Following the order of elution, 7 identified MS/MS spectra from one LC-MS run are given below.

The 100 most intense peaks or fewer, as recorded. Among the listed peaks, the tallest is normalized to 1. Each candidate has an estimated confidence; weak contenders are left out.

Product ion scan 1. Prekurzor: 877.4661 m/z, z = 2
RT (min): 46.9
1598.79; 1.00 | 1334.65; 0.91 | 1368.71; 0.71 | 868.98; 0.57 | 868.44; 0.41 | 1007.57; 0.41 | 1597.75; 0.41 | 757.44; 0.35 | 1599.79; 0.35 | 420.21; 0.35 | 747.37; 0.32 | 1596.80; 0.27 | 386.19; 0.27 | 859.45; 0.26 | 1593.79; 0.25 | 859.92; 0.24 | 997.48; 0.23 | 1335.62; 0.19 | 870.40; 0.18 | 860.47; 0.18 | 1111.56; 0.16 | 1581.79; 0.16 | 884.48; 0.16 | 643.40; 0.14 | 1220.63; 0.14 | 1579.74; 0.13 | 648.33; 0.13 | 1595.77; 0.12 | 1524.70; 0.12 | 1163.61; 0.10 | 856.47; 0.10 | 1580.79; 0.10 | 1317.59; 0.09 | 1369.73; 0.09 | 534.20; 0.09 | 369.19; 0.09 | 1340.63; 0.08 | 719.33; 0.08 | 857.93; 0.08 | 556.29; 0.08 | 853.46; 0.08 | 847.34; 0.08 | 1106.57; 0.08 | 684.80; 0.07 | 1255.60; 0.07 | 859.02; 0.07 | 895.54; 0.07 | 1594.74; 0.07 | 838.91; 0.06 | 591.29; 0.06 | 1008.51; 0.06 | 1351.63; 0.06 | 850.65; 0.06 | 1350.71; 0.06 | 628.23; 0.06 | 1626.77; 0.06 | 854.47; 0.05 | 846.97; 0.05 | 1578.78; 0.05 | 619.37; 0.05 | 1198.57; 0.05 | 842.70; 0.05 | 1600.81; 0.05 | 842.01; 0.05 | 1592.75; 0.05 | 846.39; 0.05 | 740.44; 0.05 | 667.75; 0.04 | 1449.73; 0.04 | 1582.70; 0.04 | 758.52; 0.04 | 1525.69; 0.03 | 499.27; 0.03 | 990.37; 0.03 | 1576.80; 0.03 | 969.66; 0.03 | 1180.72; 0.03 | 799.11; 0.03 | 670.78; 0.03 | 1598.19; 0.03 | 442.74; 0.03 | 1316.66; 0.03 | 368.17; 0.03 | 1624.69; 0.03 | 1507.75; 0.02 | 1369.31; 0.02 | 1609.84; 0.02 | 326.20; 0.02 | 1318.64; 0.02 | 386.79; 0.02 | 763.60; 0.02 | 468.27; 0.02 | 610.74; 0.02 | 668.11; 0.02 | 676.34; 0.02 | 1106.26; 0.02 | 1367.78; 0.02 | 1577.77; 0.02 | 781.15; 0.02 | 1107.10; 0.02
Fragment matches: y3-18 368.17, y3-17 369.19, y3 386.19, b1 420.21, y4 499.27, b2 534.20, y5 556.29, b3 591.29, y6 643.40, b4 648.33, a5 719.33, y7-17 740.44, b5 747.37, y7 757.44, y7 iso1 758.52, y8-17 853.46, y8-17 iso1 854.47, a6 856.47, prec-18^2+ 868.44, y8 870.40, b6 884.48, b7 997.48, y9 1007.57, y9 iso1 1008.51, y10 1106.57, b8 1111.56, y11 1163.61, b9-18 1180.72, b9 1198.57, y12 1220.63, b10 1255.60, y13-18 1316.66, y13-17 1317.59, y13-17 iso1 1318.64, y13 1334.65, y13 iso1 1335.62, b11-18 1350.71, b11-17 1351.63, b11 1368.71, b13 1579.74, b13 iso1 1580.79
Sequence: [TMTpro]-DNGGVHINSGIPNR, 99%

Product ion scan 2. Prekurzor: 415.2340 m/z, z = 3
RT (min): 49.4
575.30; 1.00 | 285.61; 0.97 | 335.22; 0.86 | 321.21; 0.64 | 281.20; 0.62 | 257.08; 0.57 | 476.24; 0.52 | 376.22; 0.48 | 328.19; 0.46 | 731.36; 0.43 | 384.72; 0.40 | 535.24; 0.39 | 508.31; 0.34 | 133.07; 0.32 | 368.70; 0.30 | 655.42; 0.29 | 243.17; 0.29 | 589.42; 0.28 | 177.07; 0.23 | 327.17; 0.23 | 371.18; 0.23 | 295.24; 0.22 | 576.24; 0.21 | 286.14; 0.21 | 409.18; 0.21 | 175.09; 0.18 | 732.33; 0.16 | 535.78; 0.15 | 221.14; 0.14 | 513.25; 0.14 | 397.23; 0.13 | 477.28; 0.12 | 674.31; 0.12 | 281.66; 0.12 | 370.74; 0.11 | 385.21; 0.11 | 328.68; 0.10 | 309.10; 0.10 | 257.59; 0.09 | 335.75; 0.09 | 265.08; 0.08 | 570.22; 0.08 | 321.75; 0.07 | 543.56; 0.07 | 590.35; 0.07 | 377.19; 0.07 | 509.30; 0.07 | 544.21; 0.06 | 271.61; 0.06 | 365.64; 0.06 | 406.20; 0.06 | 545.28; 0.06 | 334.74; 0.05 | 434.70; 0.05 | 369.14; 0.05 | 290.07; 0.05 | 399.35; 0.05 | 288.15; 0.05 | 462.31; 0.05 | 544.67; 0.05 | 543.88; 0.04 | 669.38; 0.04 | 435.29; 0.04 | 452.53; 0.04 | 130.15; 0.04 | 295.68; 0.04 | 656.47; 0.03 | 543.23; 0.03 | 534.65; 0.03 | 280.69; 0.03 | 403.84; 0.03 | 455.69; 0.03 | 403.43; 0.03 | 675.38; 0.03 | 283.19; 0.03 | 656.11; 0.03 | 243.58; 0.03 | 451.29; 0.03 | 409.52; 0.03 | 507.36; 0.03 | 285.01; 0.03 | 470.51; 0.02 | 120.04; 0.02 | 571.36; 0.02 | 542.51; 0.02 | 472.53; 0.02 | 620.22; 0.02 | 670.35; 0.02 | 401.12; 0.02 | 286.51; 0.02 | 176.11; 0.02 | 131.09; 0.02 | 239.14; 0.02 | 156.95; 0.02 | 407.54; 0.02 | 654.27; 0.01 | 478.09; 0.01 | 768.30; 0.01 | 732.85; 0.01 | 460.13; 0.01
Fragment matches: y1 175.09, b2^2+ 257.08, b3^2+ 285.61, y2 290.07, b4^2+ 335.22, b1 376.22, b1 iso1 377.19, b5^2+ 384.72, y3 476.24, y3 iso1 477.28, b2 513.25, b7^2+ 535.24, b3 570.22, b3 iso1 571.36, y4 575.30, y4 iso1 576.24, b4 669.38, b4 iso1 670.35, y5 674.31, y5 iso1 675.38, y6 731.36, y6 iso1 732.33
Sequence: [TMTpro]-AHGVVWDR, 99%

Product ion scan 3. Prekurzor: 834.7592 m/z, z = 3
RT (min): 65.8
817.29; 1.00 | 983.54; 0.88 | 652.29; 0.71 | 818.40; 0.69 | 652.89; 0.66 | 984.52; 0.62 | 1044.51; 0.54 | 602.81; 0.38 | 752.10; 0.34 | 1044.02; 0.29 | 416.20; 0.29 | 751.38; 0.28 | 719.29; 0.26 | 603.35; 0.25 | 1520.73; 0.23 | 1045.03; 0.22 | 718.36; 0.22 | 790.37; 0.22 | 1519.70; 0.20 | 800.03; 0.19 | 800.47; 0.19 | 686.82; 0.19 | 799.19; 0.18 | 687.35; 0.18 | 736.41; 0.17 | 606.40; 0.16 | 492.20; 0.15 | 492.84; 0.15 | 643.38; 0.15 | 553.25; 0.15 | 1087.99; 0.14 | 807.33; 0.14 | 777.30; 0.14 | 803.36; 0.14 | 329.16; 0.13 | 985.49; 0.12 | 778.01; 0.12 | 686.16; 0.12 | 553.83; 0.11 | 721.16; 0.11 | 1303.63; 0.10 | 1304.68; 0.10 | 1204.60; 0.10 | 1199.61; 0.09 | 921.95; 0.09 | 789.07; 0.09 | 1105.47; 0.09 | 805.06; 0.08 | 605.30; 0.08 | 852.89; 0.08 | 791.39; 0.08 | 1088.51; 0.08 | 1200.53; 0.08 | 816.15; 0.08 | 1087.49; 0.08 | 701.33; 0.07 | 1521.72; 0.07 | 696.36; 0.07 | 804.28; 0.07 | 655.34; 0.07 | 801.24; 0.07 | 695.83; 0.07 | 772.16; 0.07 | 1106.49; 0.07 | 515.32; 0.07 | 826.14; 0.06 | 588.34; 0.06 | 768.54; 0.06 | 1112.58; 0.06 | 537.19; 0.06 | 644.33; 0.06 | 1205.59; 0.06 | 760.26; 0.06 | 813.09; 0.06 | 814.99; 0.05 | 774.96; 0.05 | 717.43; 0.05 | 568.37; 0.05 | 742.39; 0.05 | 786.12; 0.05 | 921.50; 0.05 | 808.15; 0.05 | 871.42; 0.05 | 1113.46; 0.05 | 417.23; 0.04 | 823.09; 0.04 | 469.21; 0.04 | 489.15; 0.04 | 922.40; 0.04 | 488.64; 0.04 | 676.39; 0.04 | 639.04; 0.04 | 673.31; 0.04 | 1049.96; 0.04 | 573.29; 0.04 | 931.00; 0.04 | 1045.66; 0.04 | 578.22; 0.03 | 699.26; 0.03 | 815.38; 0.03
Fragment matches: y3 329.16, y4 416.20, y4 iso1 417.23, y10^2+ 492.20, y5 515.32, b3-17 588.34, b8^2+ 602.81, b3 605.30, y6 643.38, y6 iso1 644.33, b9^2+ 652.29, b10-18^2+ 686.82, b10^2+ 695.83, y14^2+ 699.26, y7 742.39, b11-18^2+ 751.38, b12-18^2+ 800.03, y10 983.54, y10 iso1 984.52, b17^2+ 1044.51, b18^2+ 1087.99, b7-17 1088.51, b7 1105.47, b7 iso1 1106.49, y11 1112.58, y11 iso1 1113.46, y12 1199.61, y12 iso1 1200.53, b8 1204.60, b8 iso1 1205.59, b9 1303.63, b9 iso1 1304.68, b11 1519.70, b11 iso1 1520.73
Sequence: [TMTpro]-ENGEELEVVSEPGSVQVSPGR, 90%

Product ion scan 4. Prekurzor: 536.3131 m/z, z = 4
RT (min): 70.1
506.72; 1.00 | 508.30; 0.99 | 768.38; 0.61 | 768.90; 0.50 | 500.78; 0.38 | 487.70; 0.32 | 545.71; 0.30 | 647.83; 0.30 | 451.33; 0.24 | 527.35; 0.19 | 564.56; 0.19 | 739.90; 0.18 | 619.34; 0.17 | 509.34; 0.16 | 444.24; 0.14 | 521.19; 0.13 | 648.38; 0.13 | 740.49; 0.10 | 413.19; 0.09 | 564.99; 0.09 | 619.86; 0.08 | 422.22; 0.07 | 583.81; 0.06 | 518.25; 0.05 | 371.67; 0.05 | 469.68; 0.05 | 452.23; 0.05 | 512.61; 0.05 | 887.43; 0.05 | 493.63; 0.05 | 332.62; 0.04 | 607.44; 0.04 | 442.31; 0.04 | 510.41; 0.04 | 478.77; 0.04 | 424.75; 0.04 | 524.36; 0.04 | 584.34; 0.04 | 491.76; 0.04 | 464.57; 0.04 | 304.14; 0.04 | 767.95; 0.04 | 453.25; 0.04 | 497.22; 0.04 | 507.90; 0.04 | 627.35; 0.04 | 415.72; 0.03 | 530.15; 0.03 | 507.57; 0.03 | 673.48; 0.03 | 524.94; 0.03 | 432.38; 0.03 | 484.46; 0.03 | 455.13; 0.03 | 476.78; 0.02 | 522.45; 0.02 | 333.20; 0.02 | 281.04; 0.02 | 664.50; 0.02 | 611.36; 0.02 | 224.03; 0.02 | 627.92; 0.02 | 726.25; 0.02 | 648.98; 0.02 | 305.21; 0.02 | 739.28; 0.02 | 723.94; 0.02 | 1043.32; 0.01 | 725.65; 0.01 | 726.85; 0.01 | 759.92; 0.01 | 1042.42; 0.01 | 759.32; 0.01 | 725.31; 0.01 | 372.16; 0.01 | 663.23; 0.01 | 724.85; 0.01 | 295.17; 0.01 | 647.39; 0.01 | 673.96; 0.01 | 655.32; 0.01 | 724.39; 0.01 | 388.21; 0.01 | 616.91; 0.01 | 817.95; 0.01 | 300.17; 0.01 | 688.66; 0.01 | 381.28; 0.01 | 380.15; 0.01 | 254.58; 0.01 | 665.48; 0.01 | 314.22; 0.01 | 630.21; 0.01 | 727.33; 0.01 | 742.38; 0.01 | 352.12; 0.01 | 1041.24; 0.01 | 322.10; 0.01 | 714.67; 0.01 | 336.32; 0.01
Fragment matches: y1 451.33, y1 iso1 452.23, y2 508.30, y2 iso1 509.34, b8^2+ 583.81, y3 607.44, b9^2+ or y10^2+ 619.34, b10^2+ 647.83, y4 664.50, y4 iso1 665.48, b12^2+ 739.90, b13^2+ 768.38
Sequence: [TMTpro]-RPGGSFIFAGPSGVGK[TMTpro], 99%

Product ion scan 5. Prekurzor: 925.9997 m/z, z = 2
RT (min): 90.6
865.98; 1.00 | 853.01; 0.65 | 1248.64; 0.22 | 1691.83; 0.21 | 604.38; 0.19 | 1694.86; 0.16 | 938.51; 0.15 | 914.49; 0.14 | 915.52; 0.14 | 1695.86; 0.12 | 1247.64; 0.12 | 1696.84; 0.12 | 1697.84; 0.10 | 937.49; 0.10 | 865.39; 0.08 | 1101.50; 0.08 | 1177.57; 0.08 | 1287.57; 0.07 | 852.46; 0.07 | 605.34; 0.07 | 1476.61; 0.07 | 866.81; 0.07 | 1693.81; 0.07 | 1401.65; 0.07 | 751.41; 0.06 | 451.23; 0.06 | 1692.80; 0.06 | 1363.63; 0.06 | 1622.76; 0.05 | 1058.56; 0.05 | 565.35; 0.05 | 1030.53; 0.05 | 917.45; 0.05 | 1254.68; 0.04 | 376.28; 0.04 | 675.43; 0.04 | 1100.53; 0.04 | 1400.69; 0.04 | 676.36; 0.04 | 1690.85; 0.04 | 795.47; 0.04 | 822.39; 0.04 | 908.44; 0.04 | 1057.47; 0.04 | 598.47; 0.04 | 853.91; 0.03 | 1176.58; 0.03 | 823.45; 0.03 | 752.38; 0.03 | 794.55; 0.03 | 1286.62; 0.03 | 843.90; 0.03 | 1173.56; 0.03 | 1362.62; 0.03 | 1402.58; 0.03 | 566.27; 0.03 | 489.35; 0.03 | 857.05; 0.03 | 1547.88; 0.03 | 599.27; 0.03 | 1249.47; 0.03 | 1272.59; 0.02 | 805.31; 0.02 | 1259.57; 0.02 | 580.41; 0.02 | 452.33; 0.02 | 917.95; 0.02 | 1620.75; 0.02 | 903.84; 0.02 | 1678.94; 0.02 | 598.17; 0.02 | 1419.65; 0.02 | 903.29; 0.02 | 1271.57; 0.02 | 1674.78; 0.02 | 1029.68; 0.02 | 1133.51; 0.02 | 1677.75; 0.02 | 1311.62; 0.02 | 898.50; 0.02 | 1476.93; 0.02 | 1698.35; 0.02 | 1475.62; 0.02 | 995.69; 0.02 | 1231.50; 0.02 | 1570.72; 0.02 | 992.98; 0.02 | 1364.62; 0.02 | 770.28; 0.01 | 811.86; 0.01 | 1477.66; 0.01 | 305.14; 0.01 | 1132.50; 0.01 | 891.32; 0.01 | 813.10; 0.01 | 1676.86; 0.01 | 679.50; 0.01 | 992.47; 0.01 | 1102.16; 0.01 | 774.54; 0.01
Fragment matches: b1 376.28, y1 451.23, y1 iso1 452.33, b2 489.35, y2 565.35, b3 604.38, b3 iso1 605.34, b4 675.43, y3 751.41, y3 iso1 752.38, a5 794.55, b5 822.39, y4 914.49, b6 937.49, b7 1100.53, y6 1176.58, y7 1247.64, b8 1286.62, y8 1362.62, b9 1400.69
Sequence: [TMTpro]-ALDAFDYWNK[TMTpro], 90%

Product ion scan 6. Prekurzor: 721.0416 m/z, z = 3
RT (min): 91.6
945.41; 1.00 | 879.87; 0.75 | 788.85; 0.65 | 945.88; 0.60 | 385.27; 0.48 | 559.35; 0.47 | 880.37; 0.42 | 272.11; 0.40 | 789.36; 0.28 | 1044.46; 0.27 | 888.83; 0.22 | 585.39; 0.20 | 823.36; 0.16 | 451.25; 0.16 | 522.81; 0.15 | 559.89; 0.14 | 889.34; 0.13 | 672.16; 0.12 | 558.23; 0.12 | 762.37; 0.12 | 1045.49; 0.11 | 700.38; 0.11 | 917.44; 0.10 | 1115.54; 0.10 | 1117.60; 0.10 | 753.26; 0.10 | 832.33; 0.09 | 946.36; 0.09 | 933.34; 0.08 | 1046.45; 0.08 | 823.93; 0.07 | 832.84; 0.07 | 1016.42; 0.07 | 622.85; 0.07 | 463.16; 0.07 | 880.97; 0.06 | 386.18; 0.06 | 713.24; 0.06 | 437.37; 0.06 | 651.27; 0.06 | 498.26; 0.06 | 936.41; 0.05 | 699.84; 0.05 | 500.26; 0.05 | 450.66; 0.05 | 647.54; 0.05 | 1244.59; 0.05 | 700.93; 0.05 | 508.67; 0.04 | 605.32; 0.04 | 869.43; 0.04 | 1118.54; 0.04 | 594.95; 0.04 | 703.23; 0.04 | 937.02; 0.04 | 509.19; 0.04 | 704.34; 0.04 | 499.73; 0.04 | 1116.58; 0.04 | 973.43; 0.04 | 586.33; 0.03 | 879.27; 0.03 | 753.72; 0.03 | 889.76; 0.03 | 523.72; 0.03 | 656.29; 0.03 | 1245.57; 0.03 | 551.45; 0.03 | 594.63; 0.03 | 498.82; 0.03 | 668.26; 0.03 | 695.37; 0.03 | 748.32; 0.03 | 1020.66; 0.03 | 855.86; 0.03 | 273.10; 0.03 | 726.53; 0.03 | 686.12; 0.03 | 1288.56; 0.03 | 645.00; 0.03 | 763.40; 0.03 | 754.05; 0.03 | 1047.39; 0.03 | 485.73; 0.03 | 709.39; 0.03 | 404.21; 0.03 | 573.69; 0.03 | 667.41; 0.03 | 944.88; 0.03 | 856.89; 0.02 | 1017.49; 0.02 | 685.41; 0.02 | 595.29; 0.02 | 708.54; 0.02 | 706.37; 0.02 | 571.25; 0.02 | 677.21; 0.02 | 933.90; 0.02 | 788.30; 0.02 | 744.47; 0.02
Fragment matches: y2 272.11, y3 385.27, y3 iso1 386.18, b1 404.21, y4 498.26, b2 551.45, b7^2+ 558.23, y5 585.39, y5 iso1 586.33, y6 656.29, y7-18 695.37, b4 709.39, b11^2+ or y14-18^2+ 753.26, y14^2+ 762.37, b12^2+ 788.85, b13-18^2+ 823.36, b13^2+ 832.33, b5 869.43, b14-18^2+ 880.37, b14^2+ 888.83, y9 917.44, b15^2+ 945.41, b6 1016.42, b6 iso1 1017.49, b7 1115.54, b7 iso1 1116.58, b8 1244.59, b8 iso1 1245.57
Sequence: [TMTpro]-VFSAC[Carbamidomethyl]FVEGM[Oxidation]GASLLPR, 99%

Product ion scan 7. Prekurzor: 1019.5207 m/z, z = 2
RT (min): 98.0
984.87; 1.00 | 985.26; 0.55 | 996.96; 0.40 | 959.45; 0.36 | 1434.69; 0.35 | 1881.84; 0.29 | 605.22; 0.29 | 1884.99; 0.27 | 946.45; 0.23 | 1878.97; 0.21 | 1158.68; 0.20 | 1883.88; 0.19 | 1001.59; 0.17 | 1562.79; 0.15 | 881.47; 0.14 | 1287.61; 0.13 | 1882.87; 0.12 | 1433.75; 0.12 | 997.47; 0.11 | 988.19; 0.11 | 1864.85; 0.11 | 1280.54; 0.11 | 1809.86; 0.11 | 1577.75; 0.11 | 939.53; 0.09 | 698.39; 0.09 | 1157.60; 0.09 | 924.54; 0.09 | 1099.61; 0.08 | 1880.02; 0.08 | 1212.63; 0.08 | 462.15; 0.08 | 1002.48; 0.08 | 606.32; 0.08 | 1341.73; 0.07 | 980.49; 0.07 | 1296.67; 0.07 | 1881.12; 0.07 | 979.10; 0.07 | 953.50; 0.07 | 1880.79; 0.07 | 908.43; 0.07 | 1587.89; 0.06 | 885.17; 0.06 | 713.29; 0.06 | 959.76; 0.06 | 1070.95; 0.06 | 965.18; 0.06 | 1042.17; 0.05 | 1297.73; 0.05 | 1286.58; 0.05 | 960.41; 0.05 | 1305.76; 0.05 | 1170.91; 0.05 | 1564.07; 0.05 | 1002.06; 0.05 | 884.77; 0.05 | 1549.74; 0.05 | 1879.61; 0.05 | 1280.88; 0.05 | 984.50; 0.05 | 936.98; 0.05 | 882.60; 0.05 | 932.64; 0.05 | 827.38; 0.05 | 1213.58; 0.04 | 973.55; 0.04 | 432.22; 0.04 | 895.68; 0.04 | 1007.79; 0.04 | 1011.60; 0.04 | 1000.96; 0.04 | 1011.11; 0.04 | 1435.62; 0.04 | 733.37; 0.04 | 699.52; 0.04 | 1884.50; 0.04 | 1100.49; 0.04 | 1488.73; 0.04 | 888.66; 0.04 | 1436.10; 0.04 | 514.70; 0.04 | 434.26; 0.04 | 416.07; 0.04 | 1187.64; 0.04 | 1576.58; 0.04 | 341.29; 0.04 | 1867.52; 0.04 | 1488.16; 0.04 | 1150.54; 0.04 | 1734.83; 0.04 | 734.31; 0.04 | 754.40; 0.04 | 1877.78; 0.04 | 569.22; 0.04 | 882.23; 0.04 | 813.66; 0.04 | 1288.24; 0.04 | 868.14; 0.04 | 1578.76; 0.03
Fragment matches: y3-18 434.26, b3 605.22, b3 iso1 606.32, y5 698.39, y5 iso1 699.52, b5 881.47, y7 939.53, b6-17 1011.60, b7 1099.61, b7 iso1 1100.49, y9 1157.60, b8 1212.63, b8 iso1 1213.58, y10 1286.58, y11 1433.75
Sequence: [TMTpro]-GQDFEFALQFVNYR, 90%

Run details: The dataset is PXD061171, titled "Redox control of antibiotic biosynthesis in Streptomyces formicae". The origin of the sample is Streptomyces formicae. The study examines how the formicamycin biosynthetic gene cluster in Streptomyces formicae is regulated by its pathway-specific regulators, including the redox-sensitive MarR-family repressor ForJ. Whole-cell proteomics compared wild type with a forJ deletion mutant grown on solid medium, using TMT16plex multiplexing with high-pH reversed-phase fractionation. Recorded for this sample: material: whole-cell biomass; medium: SFM agar; time: 5 days growth. Digestion was done with trypsin. How were the spectra acquired? On Orbitrap Eclipse, using CID. Fragment tolerance: 0.5 m/z.